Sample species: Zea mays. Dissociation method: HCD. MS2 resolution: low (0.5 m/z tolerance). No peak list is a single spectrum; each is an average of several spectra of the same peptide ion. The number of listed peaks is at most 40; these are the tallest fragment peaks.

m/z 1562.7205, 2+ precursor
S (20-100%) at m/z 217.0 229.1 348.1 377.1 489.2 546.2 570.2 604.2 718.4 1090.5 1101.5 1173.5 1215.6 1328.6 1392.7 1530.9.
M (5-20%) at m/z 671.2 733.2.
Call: M[Oxidation]DIIDLEDETIDAEILNSM[Oxidation]AVTNDHFK, 60% / anything else, 40%
Interpreted peaks: 546.2 y4; 1392.7 y12; 489.2 b4; 604.2 b5; 1090.5 b9; 1173.5 b10-H2O; 348.1 a3